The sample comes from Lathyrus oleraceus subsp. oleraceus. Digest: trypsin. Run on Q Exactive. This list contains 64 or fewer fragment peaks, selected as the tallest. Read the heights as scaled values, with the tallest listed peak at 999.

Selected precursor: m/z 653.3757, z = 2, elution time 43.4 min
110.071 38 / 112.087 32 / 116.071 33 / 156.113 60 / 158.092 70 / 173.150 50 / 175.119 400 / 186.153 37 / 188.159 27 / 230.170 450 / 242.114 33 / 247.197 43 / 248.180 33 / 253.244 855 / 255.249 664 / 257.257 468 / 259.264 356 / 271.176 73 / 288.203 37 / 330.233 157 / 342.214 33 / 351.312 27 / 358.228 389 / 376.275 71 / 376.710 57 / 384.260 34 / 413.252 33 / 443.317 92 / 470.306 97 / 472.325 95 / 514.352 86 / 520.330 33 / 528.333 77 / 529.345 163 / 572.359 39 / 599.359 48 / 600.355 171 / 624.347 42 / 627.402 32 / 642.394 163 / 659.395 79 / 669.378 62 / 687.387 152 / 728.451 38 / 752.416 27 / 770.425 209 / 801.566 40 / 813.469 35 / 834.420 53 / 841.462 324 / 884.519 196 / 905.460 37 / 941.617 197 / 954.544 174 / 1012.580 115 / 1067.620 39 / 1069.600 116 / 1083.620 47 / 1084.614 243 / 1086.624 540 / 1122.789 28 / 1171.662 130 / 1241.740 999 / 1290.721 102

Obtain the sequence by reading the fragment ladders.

The precursor at m/z 653.3757, charge 2+, has a neutral mass of 1304.737 Da.

y ions in order from the C-terminus, measured from water plus a proton (19.018):
y1 175.119: +156.101 = R
y2 288.203: +113.084 = L/I
y4 472.325: +184.122 = a gap, perhaps A + L/I
Step from the final y ion to the whole peptide (MH+): 833.42 = unidentified residues

b ions read from the N-terminal end; the starting point is a proton (1.007):
b1 358.228: +357.221 = Q with the terminal +229.16
b3 600.355: +242.127 = a gap, perhaps E + L/I
b4 687.387: +87.032 = S
b5 834.420: +147.033 = M(+15.99)
b6 905.460: +71.040 = A
Step from the last b ion to MH+ less water: 382.27 = unidentified residues

The complement of y 288.203 lies 113.09 from b 905.460: L/I

What the steps support is [TMT6plex]-Q[242.127 Da]SM[Oxidation]ALLR; they leave the rest open. Read L as L or I.

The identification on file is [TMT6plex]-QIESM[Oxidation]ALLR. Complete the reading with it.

242.127 Da is IE, whose residues add up to 242.127.
Whole peptide: calculated 1304.733 Da, measured 1304.737.

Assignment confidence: 99%
Fragment matches: 112.087 Imm-R-NH3 | 158.092 y(1)-NH3 | 175.119 y(1) | 230.170 whole tag | 271.176 y(2)-NH3 | 288.203 y(2) | 330.233 a(1) | 358.228 b(1) | 384.260 y(3)-NH3 | 443.317 a(2) | 472.325 y(4) | 572.359 a(3) | 600.355 b(3) | 642.394 y(6)-CH4SO | 659.395 a(4) | 669.378 b(4)-H2O | 687.387 b(4) | 770.425 b(5)-CH4SO | 834.420 b(5) | 841.462 b(6)-CH4SO | 884.519 y(8)-CH4SO | 905.460 b(6) | 954.544 b(7)-CH4SO